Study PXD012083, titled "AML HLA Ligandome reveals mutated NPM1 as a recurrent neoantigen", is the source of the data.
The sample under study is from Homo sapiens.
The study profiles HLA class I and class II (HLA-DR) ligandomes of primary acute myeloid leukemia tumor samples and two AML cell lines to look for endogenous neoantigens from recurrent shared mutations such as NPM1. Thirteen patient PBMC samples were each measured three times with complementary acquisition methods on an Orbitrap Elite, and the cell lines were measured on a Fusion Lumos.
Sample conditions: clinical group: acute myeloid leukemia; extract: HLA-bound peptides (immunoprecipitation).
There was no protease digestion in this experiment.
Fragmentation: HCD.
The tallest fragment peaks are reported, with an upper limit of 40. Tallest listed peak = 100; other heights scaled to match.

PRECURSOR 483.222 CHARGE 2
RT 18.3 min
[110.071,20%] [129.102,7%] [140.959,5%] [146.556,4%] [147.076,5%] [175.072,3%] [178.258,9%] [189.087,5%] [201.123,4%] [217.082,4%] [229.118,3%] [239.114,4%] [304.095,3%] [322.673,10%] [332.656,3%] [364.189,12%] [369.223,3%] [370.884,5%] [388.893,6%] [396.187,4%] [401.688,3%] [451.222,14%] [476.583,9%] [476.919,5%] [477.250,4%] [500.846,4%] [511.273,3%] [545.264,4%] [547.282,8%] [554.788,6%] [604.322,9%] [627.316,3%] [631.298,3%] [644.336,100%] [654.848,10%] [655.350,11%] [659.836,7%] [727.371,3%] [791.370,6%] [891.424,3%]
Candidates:
1) SSM(+15.99)PGSREV [strong]
Chemical formula: C37H64N12O16S
Monoisotopic mass: 964.4284 Da
Organism: Homo sapiens
Peaks accounted for:
[110.071,20%][?] [129.102,7%][?] [140.959,5%][?] [146.556,4%][?] [147.076,5%][a2] [175.072,3%][b2] [178.258,9%][?] [189.087,5%][?] [201.123,4%][?] [217.082,4%][?] [229.118,3%][y2-H2O] [239.114,4%][?] [304.095,3%][b3-H2O] [322.673,10%][y6++] [332.656,3%][?] [364.189,12%][y7-CH4SO++] [369.223,3%][?] [370.884,5%][?] [388.893,6%][?] [396.187,4%][y7++] [401.688,3%][?] [451.222,14%][parent-CH4SO++] [476.583,9%][?] [476.919,5%][?] [477.250,4%][?] [500.846,4%][?] [511.273,3%][?] [545.264,4%][?] [547.282,8%][y5] [554.788,6%][?] [604.322,9%][?] [627.316,3%][y6-NH3] [631.298,3%][?] [644.336,100%][y6] [654.848,10%][?] [655.350,11%][?] [659.836,7%][?] [727.371,3%][y7-CH4SO] [791.370,6%][y7] [891.424,3%][?]